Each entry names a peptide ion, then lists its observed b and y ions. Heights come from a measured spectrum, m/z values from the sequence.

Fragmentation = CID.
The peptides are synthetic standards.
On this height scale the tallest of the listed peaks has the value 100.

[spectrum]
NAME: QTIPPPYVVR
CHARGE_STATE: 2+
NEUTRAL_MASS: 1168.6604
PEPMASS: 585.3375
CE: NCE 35
|m/z (Th)|rel_int [%]|Annotation|
|-----|-----|-----|
|414.242|100|y7++|
|827.477|57|y7|
|343.198|11|b3|
|230.114|10|b2|
|730.425|7|y6|
|470.784|5|y8++|
|940.561|4|y8|
|633.372|2|y5|
|365.716|2|y6++|
|373.256|1|y3|
|274.187|1|y2|
|175.119|1|y1|
|634.356|1|b6|
|317.190|1|y5++|
|440.250|1|b4|
|995.556|1|b9|
|521.308|1|y9++|
|537.303|1|b5|
|896.488|1|b8|
|797.419|1|b7|
|1041.609|1|y9|

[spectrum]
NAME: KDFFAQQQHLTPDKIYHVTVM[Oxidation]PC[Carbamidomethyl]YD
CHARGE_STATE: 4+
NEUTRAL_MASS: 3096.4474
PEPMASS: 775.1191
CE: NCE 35
|m/z (Th)|rel_int [%]|Annotation|
|-----|-----|-----|
|848.762|100|b21+++|
|934.456|54|b23+++|
|554.192|18|y4|
|800.295|15|y6|
|701.227|13|y5|
|842.926|6|b14++|
|988.811|6|b24+++|
|799.750|5|b20+++|
|733.044|4|b18+++|
|672.838|4|b11++|
|702.333|4|y17+++|
|297.108|4|y2|
|766.727|3|b19+++|
|700.022|2|b17+++|
|622.315|2|b10++|
|881.113|2|b22+++|
|1099.063|2|b18++|
|1272.639|2|b21++|
|1199.121|1|b20++|
|952.116|1|y23+++|
|901.343|1|y7|
|828.873|1|y13++|
|565.773|1|b9++|
|984.466|1|y16++|
|865.420|1|b7|
|457.139|1|y3|
|609.303|1|b5|
|877.400|1|y14++|
|1149.587|1|b19++|
|654.335|1|b16+++|
|778.878|1|b13++|
|599.981|1|b15+++|
|707.312|1|y11++|
|927.924|1|y15++|
|721.365|1|b12++|
|899.468|1|b15++|
|1000.411|1|y8|
|980.999|1|b16++|
|538.266|1|b4|
|1049.529|1|b17++|
|1130.538|1|b9|
|391.198|1|b3|
|244.129|1|b2|
|552.918|1|y13+++|
|993.479|1|b8|
|1137.470|1|y9|
|787.705|1|y19+++|
|830.391|1|y20+++|
|1280.602|1|y21++|
|656.646|1|y16+++|
|1344.670|1|b11|
|618.952|1|y15+++|
|585.269|1|y14+++|
|448.895|1|b11+++|
|562.286|1|b14+++|
|415.212|1|b10+++|
|497.243|1|b8++|
|569.239|1|y9++|
|481.246|1|b12+++|
|1243.622|1|b10|
|1300.534|1|y10|
|1321.165|1|b22++|
|519.588|1|b13+++|
|369.184|1|b6++|
|1541.713|1|y12|
|1181.054|1|y19++|
|433.214|1|b7++|
|1556.749|1|b13|
|1413.618|1|y11|

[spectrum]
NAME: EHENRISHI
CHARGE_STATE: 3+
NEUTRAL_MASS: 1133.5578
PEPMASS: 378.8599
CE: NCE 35
|m/z (Th)|rel_int [%]|Annotation|
|-----|-----|-----|
|434.735|100|y7++|
|370.214|62|y6++|
|502.239|61|b8++|
|503.265|60|y8++|
|510.194|20|b4|
|132.102|16|y1|
|396.151|15|b3|
|356.193|14|y3|
|267.109|10|b2|
|313.193|8|y5++|
|469.277|6|y4|
|269.161|5|y2|
|255.601|1|b4++|
|866.411|1|b7|
|135.084|1|y2++|
|134.058|1|b2++|
|868.464|1|y7|

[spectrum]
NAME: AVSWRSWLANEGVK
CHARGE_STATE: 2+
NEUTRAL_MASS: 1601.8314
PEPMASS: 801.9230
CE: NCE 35
|m/z (Th)|rel_int [%]|Annotation|
|-----|-----|-----|
|986.521|100|b8|
|1057.558|86|b9|
|1300.643|83|b11|
|1456.733|81|b13|
|617.325|58|y6|
|716.870|54|y12++|
|1357.665|50|b12|
|1171.601|46|b10|
|1003.521|42|y9|
|303.203|39|y3|
|873.437|38|b7|
|730.409|35|y7|
|600.325|32|b5|
|546.288|29|y5|
|673.354|19|y11++|
|916.489|18|y8|
|432.245|16|y4|
|687.357|15|b6|
|679.336|13|b12++|
|529.283|12|b9++|
|650.825|11|b11++|
|1432.733|10|y12|
|766.404|9|y13++|
|728.870|8|b13++|
|586.304|6|b10++|
|1159.622|6|y10|
|580.315|5|y10++|
|246.181|5|y2|
|1345.701|3|y11|
|502.264|3|y9++|
|444.224|2|b4|
|258.145|2|b3|
|493.764|1|b8++|
|437.222|1|b7++|
|1531.802|1|y13|

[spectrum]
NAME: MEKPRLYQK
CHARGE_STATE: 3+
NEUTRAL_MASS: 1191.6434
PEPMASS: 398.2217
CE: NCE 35
|m/z (Th)|rel_int [%]|Annotation|
|-----|-----|-----|
|531.309|100|y8++|
|466.787|55|y7++|
|523.776|16|b8++|
|261.090|11|b2|
|389.185|7|b3|
|804.473|5|y6|
|459.747|5|b7++|
|147.113|5|y1|
|402.740|4|y6++|
|354.214|4|y5++|
|321.673|2|b5++|
|551.319|1|y4|
|275.171|1|y2|
|438.235|1|y3|
|195.096|1|b3++|
|918.487|1|b7|
|707.420|1|y5|
|276.163|1|y4++|
|642.339|1|b5|
|755.423|1|b6|
|138.089|1|y2++|

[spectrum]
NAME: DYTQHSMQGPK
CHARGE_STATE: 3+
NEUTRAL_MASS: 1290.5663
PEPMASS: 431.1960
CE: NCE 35
|m/z (Th)|rel_int [%]|Annotation|
|-----|-----|-----|
|507.245|100|y9++|
|508.204|57|b4|
|279.098|19|b2|
|456.721|14|y8++|
|392.692|9|y7++|
|588.777|3|y10++|
|301.187|3|y3|
|380.145|2|b3|
|573.238|2|b10++|
|560.286|1|y5|
|524.711|1|b9++|
|647.318|1|y6|
|784.377|1|y7|
|324.163|1|y6++|
|323.135|1|b5++|
|147.113|1|y1|
|215.126|1|y4++|
|732.295|1|b6|
|244.166|1|y2|
|429.246|1|y4|
|645.263|1|b5|
|863.335|1|b7|
|1048.415|1|b9|
|432.171|1|b7++|

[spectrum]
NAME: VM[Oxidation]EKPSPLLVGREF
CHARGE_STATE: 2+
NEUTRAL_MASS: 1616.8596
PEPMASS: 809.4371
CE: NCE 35
|m/z (Th)|rel_int [%]|Annotation|
|-----|-----|-----|
|1114.625|100|y10|
|508.251|14|y4|
|621.864|13|y11++|
|930.541|12|y8|
|607.320|8|y5|
|759.903|7|y13++|
|726.898|6|b13++|
|1110.623|6|b10|
|720.404|6|y6|
|686.385|5|y12++|
|1017.573|5|y9|
|376.154|5|b3|
|1371.763|4|y12|
|1242.720|4|y11|
|1011.554|3|b9|
|509.290|3|y9++|
|688.333|2|b6|
|662.376|2|b12++|
|504.249|2|b4|
|898.470|2|b8|
|247.111|2|b2|
|451.230|1|y3|
|557.816|1|y10++|
|833.488|1|y7|
|465.774|1|y8++|
|601.301|1|b5|
|1167.644|1|b11|
|393.197|1|b7++|
|295.129|1|y2|
|785.386|1|b7|
|506.281|1|b9++|
|584.326|1|b11++|
|417.248|1|y7++|
|1323.745|1|b12|
|1518.798|1|y13|

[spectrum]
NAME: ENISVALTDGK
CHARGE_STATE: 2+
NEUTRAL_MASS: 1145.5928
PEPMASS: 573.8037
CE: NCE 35
|m/z (Th)|rel_int [%]|Annotation|
|-----|-----|-----|
|604.330|100|y6|
|790.430|64|y8|
|420.209|44|y4|
|533.293|42|y5|
|703.398|23|y7|
|319.161|22|y3|
|903.515|14|y9|
|543.277|13|b5|
|1000.495|11|b10|
|357.177|10|b3|
|727.398|10|b7|
|244.093|8|b2|
|509.282|6|y10++|
|828.446|6|b8|
|444.209|5|b4|
|452.261|4|y9++|
|614.314|4|b6|
|204.134|3|y2|
|1017.557|3|y10|
|943.473|2|b9|
|352.203|1|y7++|
|267.150|1|y5++|

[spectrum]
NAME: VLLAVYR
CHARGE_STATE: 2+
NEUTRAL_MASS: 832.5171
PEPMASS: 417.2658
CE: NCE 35
|m/z (Th)|rel_int [%]|Annotation|
|-----|-----|-----|
|621.372|100|y5|
|213.160|39|b2|
|508.288|29|y4|
|326.244|14|b3|
|437.251|13|y3|
|338.182|8|y2|
|397.281|8|b4|
|311.190|7|y5++|
|496.349|5|b5|
|175.119|3|y1|
|734.456|3|y6|
|659.413|1|b6|
|367.732|1|y6++|